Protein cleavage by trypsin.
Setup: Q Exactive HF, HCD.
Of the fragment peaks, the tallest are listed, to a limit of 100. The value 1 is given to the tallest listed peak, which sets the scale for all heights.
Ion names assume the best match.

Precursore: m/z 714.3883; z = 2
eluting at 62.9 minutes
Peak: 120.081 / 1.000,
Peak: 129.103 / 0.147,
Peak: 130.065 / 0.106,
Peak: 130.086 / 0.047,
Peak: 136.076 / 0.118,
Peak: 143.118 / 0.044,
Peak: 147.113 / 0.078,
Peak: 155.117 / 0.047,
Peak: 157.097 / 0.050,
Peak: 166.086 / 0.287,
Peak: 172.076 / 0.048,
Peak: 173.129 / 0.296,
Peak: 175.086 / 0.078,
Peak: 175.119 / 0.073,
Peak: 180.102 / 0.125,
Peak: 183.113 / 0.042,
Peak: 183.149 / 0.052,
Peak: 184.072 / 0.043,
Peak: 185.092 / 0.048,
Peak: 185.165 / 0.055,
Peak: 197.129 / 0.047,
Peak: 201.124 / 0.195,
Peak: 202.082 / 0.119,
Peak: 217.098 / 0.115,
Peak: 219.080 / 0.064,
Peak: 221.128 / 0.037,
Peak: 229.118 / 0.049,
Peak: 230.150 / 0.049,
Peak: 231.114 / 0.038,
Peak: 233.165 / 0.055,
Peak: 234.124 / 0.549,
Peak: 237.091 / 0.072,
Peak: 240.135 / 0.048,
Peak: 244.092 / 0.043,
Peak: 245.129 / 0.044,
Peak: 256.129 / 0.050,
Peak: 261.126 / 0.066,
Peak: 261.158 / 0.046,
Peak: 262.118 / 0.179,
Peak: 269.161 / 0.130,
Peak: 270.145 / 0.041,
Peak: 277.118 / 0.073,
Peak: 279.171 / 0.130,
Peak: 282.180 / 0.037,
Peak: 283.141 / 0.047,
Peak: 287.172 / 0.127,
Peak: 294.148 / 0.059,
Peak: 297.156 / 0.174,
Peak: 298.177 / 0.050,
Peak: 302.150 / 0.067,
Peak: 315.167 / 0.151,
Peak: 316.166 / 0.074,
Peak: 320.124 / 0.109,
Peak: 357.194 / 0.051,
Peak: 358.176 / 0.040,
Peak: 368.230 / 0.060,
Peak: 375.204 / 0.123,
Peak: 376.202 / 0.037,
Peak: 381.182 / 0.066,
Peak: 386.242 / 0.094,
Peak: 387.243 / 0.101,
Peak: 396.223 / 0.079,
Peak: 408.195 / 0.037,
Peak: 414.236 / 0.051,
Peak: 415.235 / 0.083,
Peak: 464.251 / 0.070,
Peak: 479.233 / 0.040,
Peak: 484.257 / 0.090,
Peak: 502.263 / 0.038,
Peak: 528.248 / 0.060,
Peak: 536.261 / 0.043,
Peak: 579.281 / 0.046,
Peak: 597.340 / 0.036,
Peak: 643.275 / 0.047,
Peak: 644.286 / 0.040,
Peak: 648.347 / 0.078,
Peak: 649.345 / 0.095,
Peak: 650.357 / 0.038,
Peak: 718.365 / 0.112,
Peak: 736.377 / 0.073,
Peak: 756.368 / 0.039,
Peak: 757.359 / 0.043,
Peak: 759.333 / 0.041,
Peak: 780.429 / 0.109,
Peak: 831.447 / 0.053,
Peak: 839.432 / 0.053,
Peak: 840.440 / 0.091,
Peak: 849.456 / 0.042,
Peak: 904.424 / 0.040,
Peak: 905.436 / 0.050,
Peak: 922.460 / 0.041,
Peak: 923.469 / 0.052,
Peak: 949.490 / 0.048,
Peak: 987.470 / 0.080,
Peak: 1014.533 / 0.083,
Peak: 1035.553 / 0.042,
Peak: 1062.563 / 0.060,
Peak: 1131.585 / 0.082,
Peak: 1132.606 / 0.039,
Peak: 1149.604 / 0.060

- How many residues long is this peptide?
  14 residues.

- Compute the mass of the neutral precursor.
  The expression (m/z − 1.00728) × 2 evaluates to 1426.762 Da.

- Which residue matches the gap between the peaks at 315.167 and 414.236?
  Gap: 99.069 | Match: valine (V) | Residue mass: 99.068

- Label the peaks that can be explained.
  y1 (166.086), y2 (279.171), y7 (780.429), y9 (1014.533), b3 (202.082), b4 (315.167), b5 (414.236), b7 (648.347), b10 (949.490), b12 (1149.604), y2-H2O (261.158), b3-H2O (184.072), b4-H2O (297.156), b5-H2O (396.223), a4 (287.172), a5 (386.242), int PFG (302.150), int PFGI (415.235), int PFGIS (502.263), int PHPFG (536.261), int PHPFGI (649.345), F immonium (120.081)

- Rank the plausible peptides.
  1) GGSLVPHPFGISLF, 99%

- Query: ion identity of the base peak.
  At m/z 120.081: F immonium, corresponding to the immonium ion of phenylalanine.